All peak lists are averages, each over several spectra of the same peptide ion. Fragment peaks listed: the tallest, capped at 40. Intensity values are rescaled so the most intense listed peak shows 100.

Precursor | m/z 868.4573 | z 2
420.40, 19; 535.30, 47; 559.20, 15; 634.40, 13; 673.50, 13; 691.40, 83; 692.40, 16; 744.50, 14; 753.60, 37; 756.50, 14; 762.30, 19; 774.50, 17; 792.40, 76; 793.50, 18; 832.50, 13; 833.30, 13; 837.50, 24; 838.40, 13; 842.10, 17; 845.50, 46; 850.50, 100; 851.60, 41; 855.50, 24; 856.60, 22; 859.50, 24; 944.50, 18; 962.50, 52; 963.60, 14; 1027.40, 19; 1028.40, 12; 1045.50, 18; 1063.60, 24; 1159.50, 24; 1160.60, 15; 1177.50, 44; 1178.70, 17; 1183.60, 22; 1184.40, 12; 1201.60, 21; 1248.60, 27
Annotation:
y(5)+	535.30
y(6)+ +V	634.40
y(7)+ +G	691.40
y(8)+ +T	792.40
y(10)+ +VA	962.50
y(11)+ +T	1063.60
y(12)+ +N	1177.50
y(13)+ +A	1248.60
y(16)++ +SST	762.30
b(6)+	559.20
b(8)+ +NT	774.50
b(10)+ +VA	944.50
b(11)+ +T	1045.50
b(13)+ +GV	1201.60
b(8)-H2O+	756.50
b(9)-H2O+	855.50
b(13)-H2O+	1183.60
precursor-H2O++	859.50
y(7)+ isotope	692.40
y(8)+ isotope	793.50
y(10)+ isotope	963.60
y(12)+ isotope	1178.70
b(13)-H2O+ isotope	1184.40
Ranking:
1) VISSTANTVATGVDTATK, secure, 99%
Modified residues: none
Molecular formula: C72H126N20O29
Theoretical neutral mass: 1734.9000 Da
Protein match: Mitochondrial import inner membrane translocase subunit tim44 (tim44, O60084)
Position in protein: 124-141
Order not fixed by the main ion series: V1-I2, S3-T5, V9-A10, D14-K18

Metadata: The material is from Schizosaccharomyces pombe. Fragmented by CID. Fragment tolerance: 0.5 m/z.